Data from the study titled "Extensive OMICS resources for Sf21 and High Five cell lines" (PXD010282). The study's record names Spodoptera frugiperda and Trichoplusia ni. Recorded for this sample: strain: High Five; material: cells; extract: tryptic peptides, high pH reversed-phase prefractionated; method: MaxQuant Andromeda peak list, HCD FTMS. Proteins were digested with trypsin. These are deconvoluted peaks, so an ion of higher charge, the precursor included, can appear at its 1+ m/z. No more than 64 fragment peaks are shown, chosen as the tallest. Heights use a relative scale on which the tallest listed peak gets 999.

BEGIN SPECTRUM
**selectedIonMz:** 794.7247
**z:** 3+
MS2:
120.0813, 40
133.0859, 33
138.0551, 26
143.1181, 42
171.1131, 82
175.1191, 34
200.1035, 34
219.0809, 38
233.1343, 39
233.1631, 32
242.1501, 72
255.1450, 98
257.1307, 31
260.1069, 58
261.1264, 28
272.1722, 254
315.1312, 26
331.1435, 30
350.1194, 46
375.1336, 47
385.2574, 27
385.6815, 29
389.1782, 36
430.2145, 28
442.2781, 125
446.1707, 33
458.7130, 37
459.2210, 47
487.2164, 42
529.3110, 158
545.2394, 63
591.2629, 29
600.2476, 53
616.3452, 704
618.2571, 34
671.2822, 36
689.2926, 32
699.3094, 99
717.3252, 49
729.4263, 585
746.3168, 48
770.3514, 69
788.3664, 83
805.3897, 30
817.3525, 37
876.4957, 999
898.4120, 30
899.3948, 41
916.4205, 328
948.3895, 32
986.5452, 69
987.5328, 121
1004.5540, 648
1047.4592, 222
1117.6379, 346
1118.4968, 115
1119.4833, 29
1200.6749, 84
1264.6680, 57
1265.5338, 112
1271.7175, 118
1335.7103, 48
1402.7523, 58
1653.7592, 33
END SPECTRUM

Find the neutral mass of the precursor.
2381.152 Da, obtained as 3 × (m/z − 1.00728).

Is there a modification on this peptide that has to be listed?
Yes. On the peptide: oxidation on M12.

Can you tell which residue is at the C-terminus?
Residue: arginine (R).

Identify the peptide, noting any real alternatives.
#1 VAMQDATAQMAM[Oxidation]LQFISSGLPR - 99%

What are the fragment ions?
| m/z | ion |
|---|---|
| 120.08 | imm. F |
| 143.12 | a2 |
| 171.11 | b2 |
| 175.12 | y1 |
| 200.10 | internal AQ |
| 219.08 | internal AM[Oxidation] |
| 233.13 | internal M[Oxidation]L-CO |
| 242.15 | internal LQ |
| 255.15 | y2-NH3 |
| 260.11 | internal MQ |
| 261.13 | internal M[Oxidation]L |
| 272.17 | y2 |
| 315.13 | internal QDA |
| 331.14 | internal AMQ |
| 350.12 | internal MAM[Oxidation] |
| 375.13 | internal MQD |
| 385.26 | y3 |
| 430.21 | b4 |
| 442.28 | y4 |
| 446.17 | internal AMQD |
| 529.31 | y5 |
| 545.24 | b5 |
| 616.35 | y6 |
| 699.31 | b7-H2O |
| 717.33 | b7 |
| 729.43 | y7 |
| 770.35 | b8-H2O |
| 788.37 | b8 |
| 876.50 | y8 |
| 898.41 | b9-H2O |
| 899.39 | b9-NH3 |
| 916.42 | b9 |
| 986.55 | y9-H2O |
| 987.53 | y9-NH3 |
| 1004.55 | y9 |
| 1047.46 | b10 |
| 1117.64 | y10 |
| 1118.50 | b11 |
| 1200.67 | y11-CH4SO |
| 1264.67 | y11 |
| 1265.53 | b12 |
| 1271.72 | y12-CH4SO |
| 1335.71 | y12 |
| 1402.75 | y13-CH4SO |
| 1653.76 | b15 |

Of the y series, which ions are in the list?
y1, y2, y3, y4, y5, y6, y7, y8, y9, y10, y11 and y12.

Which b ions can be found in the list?
b2, b4, b5, b7, b8, b9, b10, b11, b12 and b15.

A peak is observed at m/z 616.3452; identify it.
The peak at m/z 616.3452 is y6: the last 6 residues (SSGLPR), charge 1+.